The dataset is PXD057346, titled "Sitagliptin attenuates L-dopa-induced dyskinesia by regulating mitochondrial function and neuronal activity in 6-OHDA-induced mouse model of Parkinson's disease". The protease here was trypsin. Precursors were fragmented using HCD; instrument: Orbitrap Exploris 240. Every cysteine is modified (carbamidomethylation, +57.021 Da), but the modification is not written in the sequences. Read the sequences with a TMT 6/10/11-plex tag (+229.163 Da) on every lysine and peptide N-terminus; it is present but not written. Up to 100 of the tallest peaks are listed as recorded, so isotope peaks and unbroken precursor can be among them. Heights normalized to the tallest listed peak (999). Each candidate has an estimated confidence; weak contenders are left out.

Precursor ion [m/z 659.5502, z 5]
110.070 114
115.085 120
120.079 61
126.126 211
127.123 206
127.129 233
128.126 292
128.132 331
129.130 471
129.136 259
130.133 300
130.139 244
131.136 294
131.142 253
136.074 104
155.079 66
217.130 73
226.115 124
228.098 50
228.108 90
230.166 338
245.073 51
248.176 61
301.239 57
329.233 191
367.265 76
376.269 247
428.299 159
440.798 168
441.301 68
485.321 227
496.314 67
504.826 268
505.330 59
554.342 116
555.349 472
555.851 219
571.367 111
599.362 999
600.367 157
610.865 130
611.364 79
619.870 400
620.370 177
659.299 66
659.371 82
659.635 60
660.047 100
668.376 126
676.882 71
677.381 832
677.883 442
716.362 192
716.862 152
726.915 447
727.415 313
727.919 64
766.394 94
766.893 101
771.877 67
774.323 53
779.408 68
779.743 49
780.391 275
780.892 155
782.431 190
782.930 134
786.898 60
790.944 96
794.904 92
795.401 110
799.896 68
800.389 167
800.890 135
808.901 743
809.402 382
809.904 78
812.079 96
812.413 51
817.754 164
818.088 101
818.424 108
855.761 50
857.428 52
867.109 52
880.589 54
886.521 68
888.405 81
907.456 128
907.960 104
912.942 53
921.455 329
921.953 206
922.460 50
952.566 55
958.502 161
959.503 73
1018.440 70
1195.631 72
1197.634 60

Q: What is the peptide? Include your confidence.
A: VVGNPFDSRTEQGPQVDETQFKK
P(correct): 99%

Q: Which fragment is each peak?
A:
y1	376.269
y2(2+)	367.265
y3	880.589
y3(2+)	440.798
y4(2+)	504.826
y5(2+)	555.349
y6(2+)	619.870
y7(2+)	677.381
y8(2+)	726.915
y9(2+)	790.944
y16(3+)	779.408
y17(3+)	817.754
b1	329.233
b2	428.299
b3	485.321
b4	599.362
b7	958.502
b11(2+)	716.362
b12(2+)	780.391
b13(2+)	808.901
b14(2+)	857.428
b15(2+)	921.455
y4-NH3(2+)	496.314
y6-H2O(2+)	610.865
y7-H2O(2+)	668.376
y9-NH3(2+)	782.431
b12-NH3(2+)	771.877
b13-H2O(2+)	799.896
b13-NH3(2+)	800.389
b15-NH3(2+)	912.942
a1	301.239
a4	571.367
internal GP	155.079
internal PQ	226.115
internal DE	245.073
immonium F	120.079
whole tag	230.166
tag reporter	126.126
tag reporter	127.123
tag reporter	127.129
tag reporter	128.126
tag reporter	128.132
tag reporter	129.130
tag reporter	129.136
tag reporter	130.133
tag reporter	130.139
tag reporter	131.136
tag reporter	131.142
y3(2+)+i	441.301
y4(2+)+i	505.330
y5(2+)+i	555.851
b4+i	600.367
y6-H2O(2+)+i	611.364
y6(2+)+i	620.370
y7(2+)+i	677.883
b11(2+)+i	716.862
y8(2+)+i	727.415
y8(2+)+2i	727.919
y16(3+)+i	779.743
b12(2+)+i	780.892
y9-NH3(2+)+i	782.930
b13-NH3(2+)+i	800.890
b13(2+)+i	809.402
b13(2+)+2i	809.904
y17(3+)+i	818.088
y17(3+)+2i	818.424
b15(2+)+i	921.953
b15(2+)+2i	922.460
b7+i	959.503

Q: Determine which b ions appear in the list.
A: b1, b2, b3, b4, b7, b11, b12, b13, b14 and b15.

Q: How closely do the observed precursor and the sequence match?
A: By calculation the m/z is 659.5605, which means an error of -15.6 ppm.